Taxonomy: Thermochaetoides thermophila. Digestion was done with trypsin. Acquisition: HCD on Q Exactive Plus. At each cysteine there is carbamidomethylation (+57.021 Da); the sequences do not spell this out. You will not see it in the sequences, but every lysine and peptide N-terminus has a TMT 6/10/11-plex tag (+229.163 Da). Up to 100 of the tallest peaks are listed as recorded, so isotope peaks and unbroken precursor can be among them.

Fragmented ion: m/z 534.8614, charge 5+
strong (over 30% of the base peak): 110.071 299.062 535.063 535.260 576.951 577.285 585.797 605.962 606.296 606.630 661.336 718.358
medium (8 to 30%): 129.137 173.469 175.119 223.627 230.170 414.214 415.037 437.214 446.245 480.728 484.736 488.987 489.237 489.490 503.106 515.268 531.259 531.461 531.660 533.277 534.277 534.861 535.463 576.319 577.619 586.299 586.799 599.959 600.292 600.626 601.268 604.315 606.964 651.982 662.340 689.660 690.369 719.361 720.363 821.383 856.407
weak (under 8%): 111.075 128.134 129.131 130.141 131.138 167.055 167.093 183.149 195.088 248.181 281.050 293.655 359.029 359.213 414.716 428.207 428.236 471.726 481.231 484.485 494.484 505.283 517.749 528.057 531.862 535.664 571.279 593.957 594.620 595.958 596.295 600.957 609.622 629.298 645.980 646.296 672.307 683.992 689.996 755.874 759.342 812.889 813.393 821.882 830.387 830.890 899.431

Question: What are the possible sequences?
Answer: {"ESSAGGHSSNNSRPISPSAGDRDR": "near certain, 99%"}

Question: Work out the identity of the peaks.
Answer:
m/z 175.119: y1
m/z 223.627: y3++
m/z 437.214: y8++
m/z 480.728: y9++
m/z 585.797: y11++
m/z 576.951: y16+++
m/z 605.962: y17+++
m/z 689.660: y20+++
m/z 359.213: b1
m/z 446.245: b2
m/z 604.315: b4
m/z 661.336: b5
m/z 718.358: b6
m/z 428.207: b7++
m/z 471.726: b8++
m/z 899.431: b16++
m/z 599.959: b16+++
m/z 601.268: y5-NH3
m/z 672.307: y6-NH3
m/z 759.342: y7-NH3
m/z 755.874: y14-NH3++
m/z 812.889: y15-NH3++
m/z 428.236: b2-H2O
m/z 515.268: b3-H2O
m/z 505.283: a3
m/z 576.319: a4
m/z 531.259: parent-H2O^5
m/z 531.461: parent-NH3^5
m/z 534.861: parent^5
m/z 167.093: int(GH-CO)
m/z 195.088: int(GH)
m/z 110.071: H immonium
m/z 230.170: cleaved tag
m/z 128.134: reporter
m/z 129.131: reporter
m/z 129.137: reporter
m/z 130.141: reporter
m/z 131.138: reporter
m/z 111.075: H immonium M+1
m/z 481.231: y9++ M+1
m/z 531.660: parent-NH3^5 M+1
m/z 531.862: parent-NH3^5 M+2
m/z 535.063: parent^5 M+1
m/z 535.260: parent^5 M+2
m/z 535.463: parent^5 M+3
m/z 577.285: y16+++ M+1
m/z 577.619: y16+++ M+2
m/z 586.299: y11++ M+1
m/z 586.799: y11++ M+2
m/z 600.292: b16+++ M+1
m/z 600.626: b16+++ M+2
m/z 600.957: b16+++ M+3
m/z 606.296: y17+++ M+1
m/z 606.630: y17+++ M+2
m/z 606.964: y17+++ M+3
m/z 662.340: b5 M+1
m/z 689.996: y20+++ M+1
m/z 719.361: b6 M+1
m/z 720.363: b6 M+2
m/z 813.393: y15-NH3++ M+1

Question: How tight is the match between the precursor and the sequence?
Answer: Theoretical m/z = 534.8614, thus error = 0.0 ppm.